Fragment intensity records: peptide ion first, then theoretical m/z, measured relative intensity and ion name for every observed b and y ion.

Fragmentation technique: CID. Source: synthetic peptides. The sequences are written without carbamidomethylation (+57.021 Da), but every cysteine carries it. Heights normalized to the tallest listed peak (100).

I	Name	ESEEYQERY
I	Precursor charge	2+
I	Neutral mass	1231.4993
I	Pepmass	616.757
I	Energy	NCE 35
│ Peak m/z │ INTENSITY │ ion │
│ 182.081 │ 6 │ y1 │
│ 217.082 │ 2 │ b2 │
│ 338.182 │ 47 │ y2 │
│ 346.124 │ 3 │ b3 │
│ 379.677 │ 3 │ y5++ │
│ 444.198 │ 3 │ y6++ │
│ 467.225 │ 83 │ y3 │
│ 475.167 │ 5 │ b4 │
│ 508.720 │ 15 │ y7++ │
│ 526.220 │ 29 │ b8++ │
│ 552.236 │ 3 │ y8++ │
│ 595.283 │ 100 │ y4 │
│ 638.230 │ 5 │ b5 │
│ 758.347 │ 86 │ y5 │
│ 766.289 │ 5 │ b6 │
│ 887.389 │ 28 │ y6 │
│ 895.332 │ 4 │ b7 │
│ 1016.432 │ 11 │ y7 │
│ 1051.433 │ 7 │ b8 │

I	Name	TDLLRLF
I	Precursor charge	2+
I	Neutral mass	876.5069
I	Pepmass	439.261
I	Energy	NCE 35
│ Peak m/z │ INTENSITY │ ion │
│ 166.086 │ 26 │ y1 │
│ 217.082 │ 53 │ b2 │
│ 279.170 │ 9 │ y2 │
│ 330.166 │ 44 │ b3 │
│ 331.223 │ 14 │ y5++ │
│ 356.721 │ 14 │ b6++ │
│ 435.271 │ 32 │ y3 │
│ 548.355 │ 56 │ y4 │
│ 599.351 │ 12 │ b5 │
│ 661.440 │ 100 │ y5 │
│ 712.435 │ 27 │ b6 │
│ 776.466 │ 4 │ y6 │

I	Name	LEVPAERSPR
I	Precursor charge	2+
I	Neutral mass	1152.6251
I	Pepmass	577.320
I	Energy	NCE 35
│ Peak m/z │ INTENSITY │ ion │
│ 243.134 │ 7 │ b2 │
│ 272.172 │ 2 │ y2 │
│ 342.202 │ 1 │ b3 │
│ 359.204 │ 3 │ y3 │
│ 398.222 │ 6 │ b7++ │
│ 406.722 │ 12 │ y7++ │
│ 441.738 │ 2 │ b8++ │
│ 456.257 │ 100 │ y8++ │
│ 515.305 │ 6 │ y4 │
│ 520.778 │ 37 │ y9++ │
│ 639.335 │ 2 │ b6 │
│ 795.436 │ 15 │ b7 │
│ 812.437 │ 5 │ y7 │
│ 882.468 │ 1 │ b8 │
│ 911.506 │ 2 │ y8 │
│ 979.521 │ 1 │ b9 │

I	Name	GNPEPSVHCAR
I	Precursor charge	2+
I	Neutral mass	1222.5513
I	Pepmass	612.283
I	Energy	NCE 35
│ Peak m/z │ INTENSITY │ ion │
│ 398.167 │ 5 │ b4 │
│ 406.187 │ 2 │ y3 │
│ 413.703 │ 17 │ y7++ │
│ 526.751 │ 100 │ y9++ │
│ 543.246 │ 7 │ y4 │
│ 681.320 │ 2 │ b7 │
│ 729.346 │ 1 │ y6 │
│ 818.379 │ 2 │ b8 │
│ 826.399 │ 62 │ y7 │
│ 955.441 │ 3 │ y8 │
│ 1052.494 │ 4 │ y9 │

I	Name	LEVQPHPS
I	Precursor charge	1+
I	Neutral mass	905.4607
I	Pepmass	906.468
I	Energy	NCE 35
│ Peak m/z │ INTENSITY │ ion │
│ 340.162 │ 4 │ y3 │
│ 342.202 │ 3 │ b3 │
│ 437.214 │ 53 │ y4 │
│ 470.261 │ 7 │ b4 │
│ 565.273 │ 3 │ y5 │
│ 567.314 │ 4 │ b5 │
│ 664.341 │ 29 │ y6 │
│ 704.373 │ 100 │ b6 │
│ 801.425 │ 19 │ b7 │

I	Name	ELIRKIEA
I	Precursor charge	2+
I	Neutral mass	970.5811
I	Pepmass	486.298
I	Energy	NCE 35
│ Peak m/z │ INTENSITY │ ion │
│ 219.098 │ 12 │ y2 │
│ 243.134 │ 24 │ b2 │
│ 332.182 │ 6 │ y3 │
│ 365.235 │ 18 │ y6++ │
│ 377.253 │ 24 │ b6++ │
│ 421.777 │ 47 │ y7++ │
│ 441.774 │ 100 │ b7++ │
│ 460.277 │ 12 │ y4 │
│ 512.319 │ 12 │ b4 │
│ 616.378 │ 18 │ y5 │
│ 640.414 │ 35 │ b5 │
│ 729.462 │ 24 │ y6 │
│ 753.498 │ 47 │ b6 │

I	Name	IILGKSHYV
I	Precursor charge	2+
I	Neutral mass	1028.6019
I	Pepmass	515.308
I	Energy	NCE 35
│ Peak m/z │ INTENSITY │ ion │
│ 227.175 │ 32 │ b2 │
│ 281.150 │ 11 │ y2 │
│ 340.259 │ 5 │ b3 │
│ 375.237 │ 3 │ b7++ │
│ 397.281 │ 1 │ b4 │
│ 402.224 │ 56 │ y7++ │
│ 418.208 │ 2 │ y3 │
│ 456.769 │ 34 │ b8++ │
│ 458.766 │ 20 │ y8++ │
│ 505.241 │ 6 │ y4 │
│ 633.336 │ 4 │ y5 │
│ 690.357 │ 33 │ y6 │
│ 749.467 │ 19 │ b7 │
│ 803.441 │ 100 │ y7 │
│ 916.525 │ 2 │ y8 │